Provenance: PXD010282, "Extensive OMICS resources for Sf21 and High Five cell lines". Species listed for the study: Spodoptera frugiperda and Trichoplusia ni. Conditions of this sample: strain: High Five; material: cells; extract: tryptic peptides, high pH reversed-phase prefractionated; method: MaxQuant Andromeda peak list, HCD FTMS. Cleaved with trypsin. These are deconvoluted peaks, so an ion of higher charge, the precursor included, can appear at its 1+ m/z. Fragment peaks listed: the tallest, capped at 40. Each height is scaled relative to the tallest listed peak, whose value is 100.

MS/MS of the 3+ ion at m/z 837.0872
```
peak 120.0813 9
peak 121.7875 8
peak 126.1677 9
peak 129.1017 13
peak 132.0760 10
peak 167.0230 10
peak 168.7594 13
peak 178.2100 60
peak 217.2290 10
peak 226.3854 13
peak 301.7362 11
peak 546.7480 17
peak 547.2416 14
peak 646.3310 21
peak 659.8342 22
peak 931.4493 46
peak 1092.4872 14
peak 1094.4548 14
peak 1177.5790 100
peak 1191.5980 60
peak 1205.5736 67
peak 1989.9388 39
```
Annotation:
1177.58: a10
1205.57: b10
1191.60: y10
931.45: y8
1989.94: b17-NH3
659.83: b11^2
546.75: b9^2
1092.49: b9
129.10: y1-H2O
120.08: imm F
Candidate peptides: {"KYGWRDDGNLIFIANQDENIK": 0.60}